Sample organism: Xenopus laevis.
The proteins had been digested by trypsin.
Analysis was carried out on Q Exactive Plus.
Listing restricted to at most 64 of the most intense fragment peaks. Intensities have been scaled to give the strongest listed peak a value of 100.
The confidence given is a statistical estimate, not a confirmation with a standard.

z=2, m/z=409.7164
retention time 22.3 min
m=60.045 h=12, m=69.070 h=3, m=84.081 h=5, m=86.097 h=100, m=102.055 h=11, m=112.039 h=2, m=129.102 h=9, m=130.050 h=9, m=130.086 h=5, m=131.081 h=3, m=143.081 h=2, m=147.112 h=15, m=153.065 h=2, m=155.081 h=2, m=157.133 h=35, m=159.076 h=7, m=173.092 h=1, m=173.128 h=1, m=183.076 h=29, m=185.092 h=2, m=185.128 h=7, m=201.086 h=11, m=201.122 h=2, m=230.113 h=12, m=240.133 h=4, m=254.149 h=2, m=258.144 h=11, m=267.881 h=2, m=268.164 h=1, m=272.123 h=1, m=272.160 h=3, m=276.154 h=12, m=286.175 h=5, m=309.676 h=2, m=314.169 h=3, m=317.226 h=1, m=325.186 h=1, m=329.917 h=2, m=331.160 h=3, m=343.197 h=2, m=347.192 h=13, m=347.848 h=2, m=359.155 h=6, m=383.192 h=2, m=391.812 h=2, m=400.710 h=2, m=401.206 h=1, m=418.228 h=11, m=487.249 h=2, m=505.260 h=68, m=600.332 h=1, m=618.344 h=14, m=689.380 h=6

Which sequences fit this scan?
(+42.01)-SAISAAEK
Confidence in the match: secure

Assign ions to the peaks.
147.112 is y1 | 276.154 is y2 | 347.192 is y3 | 418.228 is y4 | 505.260 is y5 | 618.344 is y6 | 309.676 is y6++ | 689.380 is y7 | 130.050 is b1 | 201.086 is b2 | 314.169 is b3 | 401.206 is b4 | 129.102 is y1-H2O | 130.086 is y1-NH3 | 258.144 is y2-H2O | 487.249 is y5-H2O | 600.332 is y6-H2O | 183.076 is b2-H2O | 383.192 is b4-H2O | 102.055 is a1 | 173.092 is a2 | 286.175 is a3 | 400.710 is precursor-H2O++ | 131.081 is int. SA-CO | 143.081 is int. AA | 157.133 is int. AI-CO | 159.076 is int. SA | 173.128 is int. IS-CO | 185.128 is int. AI | 201.122 is int. IS | 230.113 is int. SAA | 254.149 is int. AIS-H2O | 272.123 is int. AAE | 272.160 is int. AIS | 343.197 is int. AISA | 359.155 is int. SAAE | 60.045 is S immonium | 84.081 is K-NH3 immonium | 86.097 is L/I immonium

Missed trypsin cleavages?
Zero missed sites.

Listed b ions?
b1, b2, b3 and b4.

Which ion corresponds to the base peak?
mz=86.097; ion=L/I immonium; description=the immonium ion of leucine or isoleucine

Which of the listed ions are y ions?
y1, y2, y3, y4, y5, y6 and y7.